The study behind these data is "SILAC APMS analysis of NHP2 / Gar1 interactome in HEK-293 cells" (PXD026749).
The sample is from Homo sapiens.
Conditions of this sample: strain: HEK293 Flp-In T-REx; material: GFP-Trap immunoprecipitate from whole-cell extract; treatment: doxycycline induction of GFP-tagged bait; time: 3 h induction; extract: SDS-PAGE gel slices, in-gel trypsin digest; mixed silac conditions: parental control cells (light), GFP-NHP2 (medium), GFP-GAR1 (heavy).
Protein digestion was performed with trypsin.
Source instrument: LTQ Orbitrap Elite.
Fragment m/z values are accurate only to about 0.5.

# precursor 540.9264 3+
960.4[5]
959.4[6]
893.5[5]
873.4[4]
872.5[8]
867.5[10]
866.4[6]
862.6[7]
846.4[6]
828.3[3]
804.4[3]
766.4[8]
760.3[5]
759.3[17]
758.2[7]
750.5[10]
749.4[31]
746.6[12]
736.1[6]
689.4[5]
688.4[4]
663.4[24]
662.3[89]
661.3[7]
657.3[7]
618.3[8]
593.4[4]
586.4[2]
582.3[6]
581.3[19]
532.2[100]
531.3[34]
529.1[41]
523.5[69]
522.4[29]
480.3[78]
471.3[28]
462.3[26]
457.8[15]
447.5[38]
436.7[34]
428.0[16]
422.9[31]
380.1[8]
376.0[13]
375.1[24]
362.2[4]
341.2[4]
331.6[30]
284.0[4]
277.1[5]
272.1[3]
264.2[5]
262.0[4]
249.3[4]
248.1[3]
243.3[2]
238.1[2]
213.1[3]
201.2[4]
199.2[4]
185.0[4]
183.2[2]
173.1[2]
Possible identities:
- SSGHSSSELSPDAVEK[Label:2H(4)] (99%)
Theoretical neutral mass: 1619.7577 Da
Error: -0.2 ppm
Share of listed intensity explained: 48%
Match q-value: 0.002
Organism: Homo sapiens
Precursor neutral mass: 1619.757 Da
Marked peaks:
mz,ion
662.3,y(6)
480.3,b(10)^2
529.1,b(11)^2
436.7,b(9)^2
422.9,y(8)-H2O^2
749.4,y(7)
331.6,y(6)^2
471.3,b(10)-H2O^2
375.1,y(7)^2
663.4,y(6) isotope
759.3,b(8)
750.5,y(7) isotope
872.5,b(9)
862.6,y(8)
959.4,b(10)
736.1,b(15)^2
960.4,b(10) isotope
760.3,b(8) isotope
362.2,y(3)-NH3
873.4,b(9) isotope
586.4,b(12)^2